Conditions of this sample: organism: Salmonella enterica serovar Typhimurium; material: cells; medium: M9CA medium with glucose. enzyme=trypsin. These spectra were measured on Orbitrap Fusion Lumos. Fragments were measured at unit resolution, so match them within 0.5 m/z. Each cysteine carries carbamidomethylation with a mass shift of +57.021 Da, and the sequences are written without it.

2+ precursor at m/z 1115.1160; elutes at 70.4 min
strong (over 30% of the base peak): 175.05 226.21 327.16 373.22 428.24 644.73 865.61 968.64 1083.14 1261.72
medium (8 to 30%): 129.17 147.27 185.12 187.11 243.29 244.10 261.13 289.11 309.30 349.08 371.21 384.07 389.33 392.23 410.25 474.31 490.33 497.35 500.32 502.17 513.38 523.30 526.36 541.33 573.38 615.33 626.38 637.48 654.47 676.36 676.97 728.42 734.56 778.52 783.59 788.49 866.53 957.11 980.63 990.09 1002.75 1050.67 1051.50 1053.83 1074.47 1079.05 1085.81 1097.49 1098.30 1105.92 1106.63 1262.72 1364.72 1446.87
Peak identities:
y1: 175.05
b2: 226.21
b3-H2O: 309.30
b3: 327.16
y3: 373.22
b4-H2O: 410.25
b4: 428.24
y4: 502.17
a5: 513.38
b5-H2O: 523.30
b5: 541.33
y5: 615.33
a6: 626.38
b6-NH3: 637.48
b6: 654.47
y6: 728.42
b7: 783.59
y14++: 788.49
y7: 865.61
y7 13C: 866.53
b9: 968.64
y8: 980.63
y18++: 1002.75
y11: 1261.72
y11 13C: 1262.72
b13: 1364.72
y13: 1446.87
Call: PQTTLLEGKPLADHLLEPTR (confident, 99%)
Modifications: none
Chemical formula: C99H165N27O31
Theoretical neutral mass: 2228.2165 Da
Precursor error: +0.4 ppm
Backbone bonds with an ion: 14 of 19
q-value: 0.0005
Neutral mass: 2228.217 Da
Termini: one end was not made by the enzyme